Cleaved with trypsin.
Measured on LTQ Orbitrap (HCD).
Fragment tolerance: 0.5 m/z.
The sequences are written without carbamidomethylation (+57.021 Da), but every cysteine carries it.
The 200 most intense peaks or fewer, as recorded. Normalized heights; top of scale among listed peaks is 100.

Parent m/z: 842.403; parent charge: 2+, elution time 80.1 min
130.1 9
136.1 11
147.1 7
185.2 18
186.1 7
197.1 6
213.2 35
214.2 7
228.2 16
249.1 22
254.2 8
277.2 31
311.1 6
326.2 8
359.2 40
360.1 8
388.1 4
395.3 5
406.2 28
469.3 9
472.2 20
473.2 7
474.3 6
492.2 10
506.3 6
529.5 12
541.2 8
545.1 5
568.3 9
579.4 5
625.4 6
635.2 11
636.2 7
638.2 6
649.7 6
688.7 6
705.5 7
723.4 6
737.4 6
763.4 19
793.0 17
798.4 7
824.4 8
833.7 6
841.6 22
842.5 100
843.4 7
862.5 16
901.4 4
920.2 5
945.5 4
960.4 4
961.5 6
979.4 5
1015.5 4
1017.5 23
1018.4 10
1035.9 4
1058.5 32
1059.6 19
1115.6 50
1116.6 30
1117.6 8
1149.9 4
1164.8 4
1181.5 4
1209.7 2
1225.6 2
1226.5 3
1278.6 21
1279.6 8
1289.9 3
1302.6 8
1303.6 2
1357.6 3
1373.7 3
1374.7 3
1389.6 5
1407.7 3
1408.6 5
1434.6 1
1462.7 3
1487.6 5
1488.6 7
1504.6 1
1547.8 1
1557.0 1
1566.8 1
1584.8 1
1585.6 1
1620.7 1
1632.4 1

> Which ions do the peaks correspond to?
147.1  y(1)
359.2  y(3)
763.4  y(6)
862.5  y(7)
961.5  y(8)
1058.5  y(9)
1115.6  y(10)
1278.6  y(11)
1407.7  y(12)
277.2  b(2)
406.2  b(3)
723.4  b(6)
130.1  y(1)-NH3
228.2  y(2)-H2O
388.1  b(3)-H2O
249.1  a(2)
541.2  a(4)
833.7  prec-H2O++
136.1  Imm-Y
360.1  y(3) iso1
1059.6  y(9) iso1
1116.6  y(10) iso1
1279.6  y(11) iso1

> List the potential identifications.
1. FEEYGPVVECDIVK	confident, 99%

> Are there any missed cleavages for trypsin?
It has none.

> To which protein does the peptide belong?
RNA-binding protein 4.1 (rbm4.1, Q6IQ97), residues 98 to 111 (other genes whose proteins hold it: 1).

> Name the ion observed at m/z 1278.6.
It is y(11) at m/z 1278.6: the last 11 residues (YGPVVECDIVK), charge 1+.

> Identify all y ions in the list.
y1, y3, y6, y7, y8, y9, y10, y11 and y12.